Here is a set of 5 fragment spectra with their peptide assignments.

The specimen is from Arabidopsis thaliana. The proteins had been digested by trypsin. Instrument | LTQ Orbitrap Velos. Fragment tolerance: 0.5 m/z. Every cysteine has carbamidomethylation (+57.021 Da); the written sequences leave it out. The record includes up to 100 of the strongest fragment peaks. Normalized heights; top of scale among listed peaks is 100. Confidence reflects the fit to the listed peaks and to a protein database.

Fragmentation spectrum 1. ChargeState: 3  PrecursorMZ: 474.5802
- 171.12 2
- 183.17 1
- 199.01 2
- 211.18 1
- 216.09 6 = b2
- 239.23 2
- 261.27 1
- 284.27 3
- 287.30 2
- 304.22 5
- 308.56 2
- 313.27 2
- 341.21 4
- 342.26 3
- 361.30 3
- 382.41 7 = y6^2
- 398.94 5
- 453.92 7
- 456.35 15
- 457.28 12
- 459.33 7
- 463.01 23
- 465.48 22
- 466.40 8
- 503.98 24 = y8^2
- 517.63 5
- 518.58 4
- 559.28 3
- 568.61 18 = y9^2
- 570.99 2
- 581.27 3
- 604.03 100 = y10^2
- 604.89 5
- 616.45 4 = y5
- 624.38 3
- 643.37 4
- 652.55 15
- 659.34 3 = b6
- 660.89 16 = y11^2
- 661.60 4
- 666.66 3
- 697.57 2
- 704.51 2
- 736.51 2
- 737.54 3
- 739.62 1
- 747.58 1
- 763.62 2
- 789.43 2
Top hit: TNAENEFVT(+27.99)IKK [good, 85%]; or something else [speculative, 15%]
Calculated monoisotopic mass: 1420.7198 Da; Error: -0.7 ppm; Species: Homo sapiens

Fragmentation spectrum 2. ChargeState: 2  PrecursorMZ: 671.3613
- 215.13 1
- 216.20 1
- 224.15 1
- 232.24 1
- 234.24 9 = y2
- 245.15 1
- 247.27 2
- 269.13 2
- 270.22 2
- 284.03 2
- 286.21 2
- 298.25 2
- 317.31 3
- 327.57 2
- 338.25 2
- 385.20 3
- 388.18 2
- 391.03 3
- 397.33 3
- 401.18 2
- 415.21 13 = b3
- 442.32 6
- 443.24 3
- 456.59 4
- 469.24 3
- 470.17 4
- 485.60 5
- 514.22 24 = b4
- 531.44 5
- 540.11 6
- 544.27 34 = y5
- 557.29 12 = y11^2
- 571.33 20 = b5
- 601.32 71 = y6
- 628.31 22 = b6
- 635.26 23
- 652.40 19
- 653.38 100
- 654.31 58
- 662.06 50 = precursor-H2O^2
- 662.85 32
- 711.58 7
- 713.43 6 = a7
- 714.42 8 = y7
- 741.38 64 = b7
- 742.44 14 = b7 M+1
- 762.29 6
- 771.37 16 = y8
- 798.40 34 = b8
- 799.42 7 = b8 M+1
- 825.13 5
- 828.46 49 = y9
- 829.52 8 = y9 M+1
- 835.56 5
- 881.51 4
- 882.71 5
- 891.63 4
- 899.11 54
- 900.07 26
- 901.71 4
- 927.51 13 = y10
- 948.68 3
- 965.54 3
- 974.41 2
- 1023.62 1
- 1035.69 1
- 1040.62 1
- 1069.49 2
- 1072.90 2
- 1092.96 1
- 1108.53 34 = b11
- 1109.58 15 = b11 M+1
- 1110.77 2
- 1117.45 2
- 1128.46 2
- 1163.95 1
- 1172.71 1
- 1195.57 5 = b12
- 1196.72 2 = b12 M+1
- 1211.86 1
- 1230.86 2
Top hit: (+27.99)-SLWVGGIGPNVSK [good, 85%]; or something else [speculative, 15%]
Calculated monoisotopic mass: 1340.7089 Da; Error: -0.6 ppm

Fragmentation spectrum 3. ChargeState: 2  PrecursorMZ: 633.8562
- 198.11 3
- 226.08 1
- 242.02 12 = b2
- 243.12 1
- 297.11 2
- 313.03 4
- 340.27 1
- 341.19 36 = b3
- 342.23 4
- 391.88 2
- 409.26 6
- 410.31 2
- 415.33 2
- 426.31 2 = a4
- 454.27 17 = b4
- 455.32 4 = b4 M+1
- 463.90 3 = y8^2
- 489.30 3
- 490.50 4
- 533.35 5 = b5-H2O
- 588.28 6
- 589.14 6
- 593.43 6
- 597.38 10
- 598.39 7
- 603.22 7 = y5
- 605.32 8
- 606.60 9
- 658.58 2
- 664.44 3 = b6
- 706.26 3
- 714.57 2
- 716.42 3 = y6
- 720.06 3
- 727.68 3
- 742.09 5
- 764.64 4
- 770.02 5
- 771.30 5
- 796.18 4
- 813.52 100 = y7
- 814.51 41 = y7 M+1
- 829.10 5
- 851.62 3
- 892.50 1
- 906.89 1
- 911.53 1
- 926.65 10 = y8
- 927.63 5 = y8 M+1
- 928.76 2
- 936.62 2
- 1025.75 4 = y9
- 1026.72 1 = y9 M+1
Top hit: (+26.02)-TNVIPIIEDAR [good, 85%]; or something else [speculative, 15%]
Calculated monoisotopic mass: 1265.6980 Da; Error: -0.1 ppm

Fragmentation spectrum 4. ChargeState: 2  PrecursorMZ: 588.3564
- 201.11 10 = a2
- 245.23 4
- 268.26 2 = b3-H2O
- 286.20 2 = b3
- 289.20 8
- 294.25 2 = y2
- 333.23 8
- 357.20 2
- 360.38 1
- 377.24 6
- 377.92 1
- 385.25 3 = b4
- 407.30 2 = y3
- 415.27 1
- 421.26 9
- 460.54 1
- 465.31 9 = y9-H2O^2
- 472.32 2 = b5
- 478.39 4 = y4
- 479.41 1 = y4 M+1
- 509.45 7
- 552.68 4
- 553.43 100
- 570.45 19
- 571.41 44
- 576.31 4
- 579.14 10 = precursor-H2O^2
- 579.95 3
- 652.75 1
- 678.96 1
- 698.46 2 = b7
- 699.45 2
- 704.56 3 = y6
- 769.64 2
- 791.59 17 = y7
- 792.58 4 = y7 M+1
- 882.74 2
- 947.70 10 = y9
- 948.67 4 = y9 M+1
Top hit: (+42.01)-VSGVSLLALFK [good, 85%]; or something else [speculative, 15%]
Calculated monoisotopic mass: 1174.6962 Da; Error: +1.8 ppm

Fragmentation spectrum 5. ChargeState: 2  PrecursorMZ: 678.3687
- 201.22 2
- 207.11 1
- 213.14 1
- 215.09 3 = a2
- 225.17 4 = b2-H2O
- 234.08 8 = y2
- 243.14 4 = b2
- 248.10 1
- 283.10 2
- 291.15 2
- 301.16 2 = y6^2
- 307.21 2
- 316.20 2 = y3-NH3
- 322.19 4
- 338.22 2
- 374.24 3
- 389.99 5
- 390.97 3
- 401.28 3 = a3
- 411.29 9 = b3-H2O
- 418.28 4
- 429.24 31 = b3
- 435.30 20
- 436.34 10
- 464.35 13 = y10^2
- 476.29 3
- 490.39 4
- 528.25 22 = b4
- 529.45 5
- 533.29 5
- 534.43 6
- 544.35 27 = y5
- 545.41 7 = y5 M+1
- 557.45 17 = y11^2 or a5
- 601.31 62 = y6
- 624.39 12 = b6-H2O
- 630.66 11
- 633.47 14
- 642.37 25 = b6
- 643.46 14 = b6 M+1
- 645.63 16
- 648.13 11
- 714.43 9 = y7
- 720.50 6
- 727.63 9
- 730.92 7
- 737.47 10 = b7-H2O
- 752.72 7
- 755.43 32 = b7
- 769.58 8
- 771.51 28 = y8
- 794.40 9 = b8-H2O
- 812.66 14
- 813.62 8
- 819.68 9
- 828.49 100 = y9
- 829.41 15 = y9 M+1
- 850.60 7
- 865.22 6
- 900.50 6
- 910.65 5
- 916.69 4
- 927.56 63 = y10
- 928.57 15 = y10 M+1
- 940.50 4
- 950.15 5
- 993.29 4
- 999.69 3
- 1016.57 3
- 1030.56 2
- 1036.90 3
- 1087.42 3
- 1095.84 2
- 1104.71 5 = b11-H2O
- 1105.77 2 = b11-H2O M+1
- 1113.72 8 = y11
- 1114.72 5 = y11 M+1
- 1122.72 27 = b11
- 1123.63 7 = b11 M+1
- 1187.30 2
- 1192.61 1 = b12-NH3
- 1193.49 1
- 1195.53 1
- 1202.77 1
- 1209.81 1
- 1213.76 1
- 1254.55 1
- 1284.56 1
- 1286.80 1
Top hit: (+42.01)-SLWVGGIGPNVSK [good, 90%]
Calculated monoisotopic mass: 1354.7245 Da; Error: -1.2 ppm